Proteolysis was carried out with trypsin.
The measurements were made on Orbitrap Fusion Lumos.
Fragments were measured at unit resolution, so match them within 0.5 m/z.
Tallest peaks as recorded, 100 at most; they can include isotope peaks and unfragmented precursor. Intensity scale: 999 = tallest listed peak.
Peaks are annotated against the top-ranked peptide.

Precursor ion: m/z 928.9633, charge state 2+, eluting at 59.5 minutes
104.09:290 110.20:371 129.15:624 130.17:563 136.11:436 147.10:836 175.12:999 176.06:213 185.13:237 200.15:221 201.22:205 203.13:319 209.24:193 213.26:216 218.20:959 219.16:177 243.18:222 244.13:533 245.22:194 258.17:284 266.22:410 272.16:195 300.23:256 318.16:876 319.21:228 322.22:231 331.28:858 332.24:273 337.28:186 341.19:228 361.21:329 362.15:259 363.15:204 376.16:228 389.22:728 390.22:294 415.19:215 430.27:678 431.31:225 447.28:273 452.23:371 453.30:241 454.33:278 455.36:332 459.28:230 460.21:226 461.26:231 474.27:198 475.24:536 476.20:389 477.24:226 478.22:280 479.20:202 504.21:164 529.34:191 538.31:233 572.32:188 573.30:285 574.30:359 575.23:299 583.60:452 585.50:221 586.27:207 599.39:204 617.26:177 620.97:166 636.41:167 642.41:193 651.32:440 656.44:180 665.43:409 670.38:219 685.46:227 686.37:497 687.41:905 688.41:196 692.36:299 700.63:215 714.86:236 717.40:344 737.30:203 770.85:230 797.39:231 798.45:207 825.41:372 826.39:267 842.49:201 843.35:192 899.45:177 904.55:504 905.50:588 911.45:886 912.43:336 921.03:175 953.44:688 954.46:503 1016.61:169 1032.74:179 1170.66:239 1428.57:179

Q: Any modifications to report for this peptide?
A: No, nothing to report.

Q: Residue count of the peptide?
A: Residues: 17.

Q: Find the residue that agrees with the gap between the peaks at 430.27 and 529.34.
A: Delta = 99.07; match: valine (V) (residue mass 99.07).

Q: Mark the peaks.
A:
| m/z | ion |
|---|---|
| 147.10 | y1 +K |
| 218.20 | y2 +A |
| 331.28 | y3 +L |
| 430.27 | y4 +V |
| 529.34 | y5 +V |
| 692.36 | y6 +Y |
| 904.55 | y8 +PD |
| 1032.74 | y9 +Q |
| 585.50 | y10++ +H |
| 620.97 | y11++ +A |
| 203.13 | b2 +MA |
| 318.16 | b3 +D |
| 389.22 | b4 +A |
| 617.26 | b6 +ID |
| 825.41 | b8 +AH |
| 953.44 | b9 +Q |
| 129.15 | y1-H2O |
| 200.15 | y2-H2O |
| 185.13 | b2-H2O |
| 300.23 | b3-H2O |
| 670.38 | b7-H2O |
| 175.12 | a2 |
| 361.21 | a4 |
| 474.27 | a5 |
| 797.39 | a8 |
| 110.20 | imm. H |
| 136.11 | imm. Y |
| 431.31 | y4 13C |
| 954.46 | b9 13C |

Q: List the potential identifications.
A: {"MADAIDAHQPDYVVLAK": "very high, 99%"}

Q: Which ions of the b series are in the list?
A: b2, b3, b4, b6, b8 and b9.